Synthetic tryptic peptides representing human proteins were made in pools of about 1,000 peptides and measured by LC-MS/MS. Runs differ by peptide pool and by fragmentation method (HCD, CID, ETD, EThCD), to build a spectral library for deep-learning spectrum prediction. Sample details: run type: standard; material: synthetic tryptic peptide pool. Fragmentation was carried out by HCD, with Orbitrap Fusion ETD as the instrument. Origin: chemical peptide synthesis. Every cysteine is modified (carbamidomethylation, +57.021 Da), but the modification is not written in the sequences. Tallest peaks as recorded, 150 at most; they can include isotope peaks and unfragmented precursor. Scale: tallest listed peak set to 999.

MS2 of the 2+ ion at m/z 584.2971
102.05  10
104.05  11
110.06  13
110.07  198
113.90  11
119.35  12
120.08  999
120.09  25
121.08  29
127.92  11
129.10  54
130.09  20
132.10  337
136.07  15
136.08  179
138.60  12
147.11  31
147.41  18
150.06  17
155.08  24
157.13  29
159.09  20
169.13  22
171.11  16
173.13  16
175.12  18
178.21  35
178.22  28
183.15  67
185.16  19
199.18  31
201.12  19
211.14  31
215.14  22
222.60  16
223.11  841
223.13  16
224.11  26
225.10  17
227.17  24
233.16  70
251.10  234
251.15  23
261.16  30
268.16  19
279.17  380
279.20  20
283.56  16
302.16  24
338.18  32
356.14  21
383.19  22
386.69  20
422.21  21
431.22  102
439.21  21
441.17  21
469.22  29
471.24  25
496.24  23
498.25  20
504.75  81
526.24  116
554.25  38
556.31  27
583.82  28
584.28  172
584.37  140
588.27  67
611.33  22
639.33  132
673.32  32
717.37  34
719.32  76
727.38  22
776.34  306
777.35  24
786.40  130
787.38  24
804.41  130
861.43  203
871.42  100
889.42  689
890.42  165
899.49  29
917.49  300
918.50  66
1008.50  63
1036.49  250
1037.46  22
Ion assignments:
104.05  immonium M
110.07  immonium H
120.08  immonium F
121.08  immonium F+i
132.10  y1
136.08  immonium Y
171.11  internal-GL
173.13  internal-LS-28
201.12  internal-LS
223.11  a2
224.11  a2+i
225.10  internal-SH
251.10  b2
261.16  y2-18
279.17  y2
302.16  internal-MGL
338.18  internal-LSH
356.14  internal-SHM
439.21  internal-HMGL
469.22  internal-LSHM
588.27  b5
717.37  y6
719.32  b6
776.34  b7
777.35  b7+i
786.40  y7-18
804.41  y7
861.43  a8
871.42  b8-18
889.42  b8
890.42  b8+i
899.49  y8-18
917.49  y8
918.50  y8+i
1008.50  a9
1036.49  b9
Matches: {"SYLSHMGLFL": "confident, 99%"}
Molecular formula: C55H82N12O14S
Monoisotopic mass: 1166.5794 Da
Precursor mass error: +0.2 ppm
Intensity explained: 76%
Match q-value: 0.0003
Residues the ladder does not order: S1-Y2